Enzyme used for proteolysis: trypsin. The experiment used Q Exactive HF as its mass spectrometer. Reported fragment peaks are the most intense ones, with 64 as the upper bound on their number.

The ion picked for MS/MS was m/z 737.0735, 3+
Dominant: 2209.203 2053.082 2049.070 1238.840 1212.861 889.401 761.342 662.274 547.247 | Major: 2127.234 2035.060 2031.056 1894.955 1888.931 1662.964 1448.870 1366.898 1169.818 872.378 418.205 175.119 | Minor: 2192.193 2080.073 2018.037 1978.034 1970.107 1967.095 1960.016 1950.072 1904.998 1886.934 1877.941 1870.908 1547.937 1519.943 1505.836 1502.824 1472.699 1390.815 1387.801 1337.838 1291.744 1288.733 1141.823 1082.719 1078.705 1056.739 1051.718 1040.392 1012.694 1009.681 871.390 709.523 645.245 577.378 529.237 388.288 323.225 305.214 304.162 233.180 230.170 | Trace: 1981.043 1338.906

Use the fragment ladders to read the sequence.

Precursor: m/z 737.0735; charge: 3+; neutral mass: 2208.199 Da.

y ions read from the C-terminal end; the starting point is water plus a proton (19.018):
y1 175.119: +156.101 = R
y2 304.162: +129.043 = E
y3 418.205: +114.043 = N
y4 547.247: +129.042 = E
y5 662.274: +115.027 = D
y6 761.342: +99.068 = V
y7 889.401: +128.059 = Q
y8 1040.392: +150.991 = C(+47.98)
y9 1472.699: +432.307 = K(+304.21)
Step from the final y ion to the whole peptide (MH+): 736.51 = K(+304.21) with the terminal +304.21

b ions: N-terminus first, starting mass one proton (1.007):
b2 1169.818: +1168.811 = maybe K(+304.21) + K(+304.21), after taking off the terminal +304.21
b? 1448.870: +279.052 = a gap, left open
b? 1547.937: +99.067 = V
b? 1662.964: +115.027 = D

Calculated mass 2208.199 Da; matched peptide [TMTpro]-K[TMTpro]K[TMTpro]C[Trioxidation]QVDENER.

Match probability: 90%
Fragment matches:
175.119,y1
304.162,y2
305.214,tag ion
418.205,y3
529.237,y4-H2O
547.247,y4
645.245,y5-NH3
662.274,y5
709.523,a1
761.342,y6
871.390,y7-H2O
872.378,y7-NH3
889.401,y7
1040.392,y8
1141.823,a2
1169.818,b2
1448.870,b4
1472.699,y9
1519.943,a5
1547.937,b5
1662.964,b6
2209.203,p